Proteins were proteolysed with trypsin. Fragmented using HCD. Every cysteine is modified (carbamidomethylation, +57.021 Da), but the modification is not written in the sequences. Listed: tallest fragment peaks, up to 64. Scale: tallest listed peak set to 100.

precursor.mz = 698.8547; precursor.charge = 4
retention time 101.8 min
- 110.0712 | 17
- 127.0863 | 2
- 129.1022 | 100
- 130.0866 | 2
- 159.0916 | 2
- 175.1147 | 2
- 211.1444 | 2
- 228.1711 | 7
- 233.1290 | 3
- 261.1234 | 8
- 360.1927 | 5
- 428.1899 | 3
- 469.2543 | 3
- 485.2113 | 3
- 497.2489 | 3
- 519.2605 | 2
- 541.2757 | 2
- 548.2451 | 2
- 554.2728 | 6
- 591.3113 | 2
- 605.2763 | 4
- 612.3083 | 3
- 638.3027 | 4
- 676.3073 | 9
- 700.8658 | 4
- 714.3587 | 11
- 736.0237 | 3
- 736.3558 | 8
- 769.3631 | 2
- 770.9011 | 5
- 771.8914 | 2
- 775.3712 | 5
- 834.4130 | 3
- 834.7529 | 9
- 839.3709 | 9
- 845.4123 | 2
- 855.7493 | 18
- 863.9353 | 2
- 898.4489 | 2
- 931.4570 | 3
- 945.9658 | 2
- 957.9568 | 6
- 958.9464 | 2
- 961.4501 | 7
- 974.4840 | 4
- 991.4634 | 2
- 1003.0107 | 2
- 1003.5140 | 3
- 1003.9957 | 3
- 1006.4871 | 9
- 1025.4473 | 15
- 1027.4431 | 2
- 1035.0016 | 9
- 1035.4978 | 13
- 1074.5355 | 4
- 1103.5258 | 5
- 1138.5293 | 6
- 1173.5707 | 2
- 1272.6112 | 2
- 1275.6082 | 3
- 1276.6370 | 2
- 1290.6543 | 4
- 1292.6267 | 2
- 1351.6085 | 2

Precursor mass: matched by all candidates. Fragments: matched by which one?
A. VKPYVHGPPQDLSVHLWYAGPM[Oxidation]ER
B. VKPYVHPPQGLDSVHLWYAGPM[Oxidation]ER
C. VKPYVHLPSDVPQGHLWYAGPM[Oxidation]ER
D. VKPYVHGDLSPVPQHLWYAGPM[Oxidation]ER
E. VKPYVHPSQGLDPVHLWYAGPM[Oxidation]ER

The peptide is VKPYVHGPPQDLSVHLWYAGPM[Oxidation]ER (A). The counts of b and y ions that match are 17 for A, 15 for B, 14 for C, 15 for D and 15 for E.

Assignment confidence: very high
Matched peaks: [(548.2451, "y4"), (605.2763, "y5"), (676.3073, "y6"), (839.3709, "y7"), (1025.4473, "y8"), (1138.5293, "y9"), (1275.6082, "y10"), (638.3027, "y10²⁺"), (845.4123, "y14²⁺"), (957.9568, "y16²⁺"), (1006.4871, "y17²⁺"), (1035.0016, "y18²⁺"), (1103.5258, "y19²⁺"), (736.0237, "y19³⁺"), (855.7493, "y22³⁺"), (898.4489, "y23³⁺"), (228.1711, "b2"), (541.2757, "y5-CH4SO"), (612.3083, "y6-CH4SO"), (775.3712, "y7-CH4SO"), (961.4501, "y8-CH4SO"), (1074.5355, "y9-CH4SO"), (974.4840, "y17-CH4SO²⁺"), (211.1444, "b2-NH3"), (700.8658, "b13-H2O²⁺"), (360.1927, "int(PYV)"), (497.2489, "int(PYVH)"), (554.2728, "int(PYVHG)"), (110.0712, "Imm-H"), (159.0916, "Imm-W"), (736.3558, "y19³⁺ 13C"), (1035.4978, "y18²⁺ 13C")]